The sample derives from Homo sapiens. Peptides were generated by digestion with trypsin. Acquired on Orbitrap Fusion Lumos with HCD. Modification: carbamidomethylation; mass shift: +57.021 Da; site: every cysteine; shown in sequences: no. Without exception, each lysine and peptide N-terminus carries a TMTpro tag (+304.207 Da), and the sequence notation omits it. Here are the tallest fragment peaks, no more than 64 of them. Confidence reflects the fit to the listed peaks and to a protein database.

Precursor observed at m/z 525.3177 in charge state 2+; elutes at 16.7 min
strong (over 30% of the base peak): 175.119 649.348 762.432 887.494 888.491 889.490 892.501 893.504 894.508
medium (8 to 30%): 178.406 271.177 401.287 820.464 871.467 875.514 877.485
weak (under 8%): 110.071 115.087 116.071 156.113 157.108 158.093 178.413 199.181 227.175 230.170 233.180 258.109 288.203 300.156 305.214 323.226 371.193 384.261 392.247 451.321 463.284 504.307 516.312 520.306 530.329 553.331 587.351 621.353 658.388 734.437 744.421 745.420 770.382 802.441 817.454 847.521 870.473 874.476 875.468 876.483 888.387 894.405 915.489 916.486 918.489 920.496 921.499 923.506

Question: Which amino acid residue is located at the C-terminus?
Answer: Arginine, written R.

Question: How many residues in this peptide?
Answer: Its length is 7 residues.

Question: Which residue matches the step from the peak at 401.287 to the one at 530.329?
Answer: For a gap of 129.042, the match is glutamate (E), with residue mass 129.043.

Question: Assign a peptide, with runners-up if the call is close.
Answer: SAGELLR
How sure: 99%

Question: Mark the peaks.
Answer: y1 (175.119), y2 (288.203), y3 (401.287), y4 (530.329), y5 (587.351), y6 (658.388), b1 (392.247), b2 (463.284), b3 (520.306), b4 (649.348), b5 (762.432), b6 (875.514), y1-H2O (157.108), y1-NH3 (158.093), y2-NH3 (271.177), y3-NH3 (384.261), b5-H2O (744.421), a4 (621.353), a5 (734.437), a6 (847.521), p-H2O 2+ (516.312), internal AGE (258.109), internal GEL (300.156), internal AGEL (371.193), tag ion (305.214)